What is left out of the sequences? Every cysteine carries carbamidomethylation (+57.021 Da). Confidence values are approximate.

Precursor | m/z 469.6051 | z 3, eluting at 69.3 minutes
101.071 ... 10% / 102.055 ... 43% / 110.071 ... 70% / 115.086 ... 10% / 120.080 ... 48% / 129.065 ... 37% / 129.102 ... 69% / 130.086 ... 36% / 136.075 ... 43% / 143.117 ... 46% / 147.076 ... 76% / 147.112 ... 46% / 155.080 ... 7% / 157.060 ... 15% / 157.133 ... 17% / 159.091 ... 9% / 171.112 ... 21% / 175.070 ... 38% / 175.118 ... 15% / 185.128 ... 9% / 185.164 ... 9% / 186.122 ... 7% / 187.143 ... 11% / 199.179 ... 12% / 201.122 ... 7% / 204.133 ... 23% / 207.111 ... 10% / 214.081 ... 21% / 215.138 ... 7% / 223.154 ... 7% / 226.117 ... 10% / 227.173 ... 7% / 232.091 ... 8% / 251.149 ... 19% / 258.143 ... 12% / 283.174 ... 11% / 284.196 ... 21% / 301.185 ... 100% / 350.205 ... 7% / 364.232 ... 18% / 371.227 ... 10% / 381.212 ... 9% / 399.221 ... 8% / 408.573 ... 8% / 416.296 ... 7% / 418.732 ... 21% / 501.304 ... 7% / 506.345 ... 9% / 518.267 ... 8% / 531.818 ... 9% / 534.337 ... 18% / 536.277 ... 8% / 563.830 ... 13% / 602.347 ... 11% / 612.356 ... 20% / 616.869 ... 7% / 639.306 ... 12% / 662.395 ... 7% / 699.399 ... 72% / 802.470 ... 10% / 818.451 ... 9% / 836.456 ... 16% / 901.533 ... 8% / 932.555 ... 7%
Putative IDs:
* SSGILLHPTSLPGK | confident
Modified residues: none
Molecular formula: C63H107N17O19
Calculated monoisotopic mass: 1405.7929 Da
Explained intensity: 67%
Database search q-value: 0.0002
Peaks accounted for:
101.071 ... 10% [?] / 102.055 ... 43% [?] / 110.071 ... 70% [Imm-H] / 115.086 ... 10% [?] / 120.080 ... 48% [?] / 129.065 ... 37% [?] / 129.102 ... 69% [y1-H2O] / 130.086 ... 36% [y1-NH3] / 136.075 ... 43% [?] / 143.117 ... 46% [internal-GI-CO] / 147.076 ... 76% [a2] / 147.112 ... 46% [y1] / 155.080 ... 7% [internal-PG] / 157.060 ... 15% [b2-H2O] / 157.133 ... 17% [?] / 159.091 ... 9% [?] / 171.112 ... 21% [internal-GI] / 175.070 ... 38% [b2] / 175.118 ... 15% [?] / 185.128 ... 9% [?] / 185.164 ... 9% [?] / 186.122 ... 7% [y2-H2O] / 187.143 ... 11% [?] / 199.179 ... 12% [internal-IL-CO] / 201.122 ... 7% [internal-SL] / 204.133 ... 23% [y2] / 207.111 ... 10% [?] / 214.081 ... 21% [b3-H2O] / 215.138 ... 7% [?] / 223.154 ... 7% [internal-LH-CO] / 226.117 ... 10% [?] / 227.173 ... 7% [internal-IL] / 232.091 ... 8% [b3] / 251.149 ... 19% [internal-LH] / 258.143 ... 12% [internal-SGI] / 283.174 ... 11% [y3-H2O] / 284.196 ... 21% [internal-GIL] / 301.185 ... 100% [y3] / 350.205 ... 7% [y7²⁺] / 364.232 ... 18% [internal-LLH] / 371.227 ... 10% [internal-SGIL] / 381.212 ... 9% [?] / 399.221 ... 8% [internal-PTSL] / 408.573 ... 8% [?] / 416.296 ... 7% [?] / 418.732 ... 21% [y8²⁺] / 501.304 ... 7% [y5] / 506.345 ... 9% [?] / 518.267 ... 8% [?] / 531.818 ... 9% [y10²⁺] / 534.337 ... 18% [?] / 536.277 ... 8% [?] / 563.830 ... 13% [?] / 602.347 ... 11% [y6] / 612.356 ... 20% [?] / 616.869 ... 7% [y12²⁺] / 639.306 ... 12% [?] / 662.395 ... 7% [?] / 699.399 ... 72% [y7] / 802.470 ... 10% [?] / 818.451 ... 9% [y8-H2O] / 836.456 ... 16% [y8] / 901.533 ... 8% [?] / 932.555 ... 7% [?]

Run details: The sample was digested using trypsin. Acquisition: HCD on Q Exactive Plus.